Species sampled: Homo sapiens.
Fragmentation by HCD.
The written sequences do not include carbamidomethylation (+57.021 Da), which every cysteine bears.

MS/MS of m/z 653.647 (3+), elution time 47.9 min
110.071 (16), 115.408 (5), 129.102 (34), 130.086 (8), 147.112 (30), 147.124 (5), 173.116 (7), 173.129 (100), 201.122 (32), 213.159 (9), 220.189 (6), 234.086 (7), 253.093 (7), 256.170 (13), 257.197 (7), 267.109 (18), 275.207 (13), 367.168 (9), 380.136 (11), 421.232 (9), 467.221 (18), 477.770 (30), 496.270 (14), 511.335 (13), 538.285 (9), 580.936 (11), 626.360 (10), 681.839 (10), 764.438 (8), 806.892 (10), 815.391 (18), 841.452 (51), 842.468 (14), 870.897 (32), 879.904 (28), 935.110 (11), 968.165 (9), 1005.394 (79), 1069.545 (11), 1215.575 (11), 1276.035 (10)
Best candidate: TVEHMYEDISQDHVKK
Confidence in the match: 99%
PTMs: none
Theoretical neutral mass: 1957.9204 Da
Matched intensity: 75%
Cleavages seen: 9 of 15
From protein: Ubiquitin-like-conjugating enzyme ATG3 (ATG3, Q9NT62)
Position in protein: 228-243
Peak assignments: 147.11 = y1 | 275.21 = y2 | 511.34 = y4 | 256.17 = y4++ | 626.36 = y5 | 841.45 = y7 | 421.23 = y7++ | 477.77 = y8++ | 815.39 = y13++ | 879.90 = y14++ | 201.12 = b2 | 467.22 = b4 | 1005.39 = b8 | 129.10 = y1-H2O | 130.09 = y1-NH3 | 257.20 = y2-H2O | 870.90 = y14-H2O++ | 173.13 = a2 | 253.09 = internal DH | 267.11 = internal EH | 110.07 = immonium H